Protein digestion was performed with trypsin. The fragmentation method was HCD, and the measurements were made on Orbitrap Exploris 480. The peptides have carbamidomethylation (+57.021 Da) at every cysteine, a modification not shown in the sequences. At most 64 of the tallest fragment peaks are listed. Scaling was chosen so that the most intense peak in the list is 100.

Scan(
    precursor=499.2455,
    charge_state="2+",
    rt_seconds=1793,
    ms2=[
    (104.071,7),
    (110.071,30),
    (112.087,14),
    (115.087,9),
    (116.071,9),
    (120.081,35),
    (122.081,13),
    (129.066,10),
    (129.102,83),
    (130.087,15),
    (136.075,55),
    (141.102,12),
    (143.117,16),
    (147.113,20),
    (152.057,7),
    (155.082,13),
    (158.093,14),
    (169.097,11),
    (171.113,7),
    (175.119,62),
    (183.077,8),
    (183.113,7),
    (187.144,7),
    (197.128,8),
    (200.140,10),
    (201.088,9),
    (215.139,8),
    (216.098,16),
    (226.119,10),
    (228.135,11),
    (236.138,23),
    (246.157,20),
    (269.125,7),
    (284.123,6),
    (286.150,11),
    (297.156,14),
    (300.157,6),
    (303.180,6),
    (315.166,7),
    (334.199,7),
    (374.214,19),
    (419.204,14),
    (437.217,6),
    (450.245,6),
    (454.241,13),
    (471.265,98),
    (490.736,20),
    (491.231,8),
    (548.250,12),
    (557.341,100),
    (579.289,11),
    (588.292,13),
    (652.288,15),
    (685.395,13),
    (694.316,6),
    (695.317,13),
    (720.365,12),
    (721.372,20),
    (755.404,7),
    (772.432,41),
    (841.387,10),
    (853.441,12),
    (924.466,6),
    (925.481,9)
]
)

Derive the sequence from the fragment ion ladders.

A neutral mass of 996.476 Da follows from the precursor at m/z 499.2455 with charge 2+.

y ladder (C-terminus first), start = water + proton (19.018):
y1 175.119: +156.101 = R
y2 303.180: +128.061 = Q
y3 450.245: +147.065 = F
y4 579.289: +129.044 = E
y5 694.316: +115.027 = D
y6 841.387: +147.071 = F
Beyond the last y ion, up to the whole peptide (MH+): 156.10 = R

b-ion ladder, read starting at the N-terminus, from a single proton (1.007):
b 419.204: +418.197 = a stretch that the mass alone does not identify
b 548.250: +129.046 = E
b 695.317: +147.067 = F
Difference between MH+ less water and the last b ion: 284.16 = tentatively Q + R, order unknown

The peptide matched here is RFDEFQR; its mass is calculated as 996.478 Da.

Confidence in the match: 0.99
Ions assigned: y1 175.12; immonium F 120.08; precursor-17^2+ 490.74; b3 419.20; y1-17 158.09; immonium R-17 112.09; b5 695.32; b4 548.25; y4 579.29; y2-17 286.15; y6 841.39; y3 450.25; y5 694.32; y2 303.18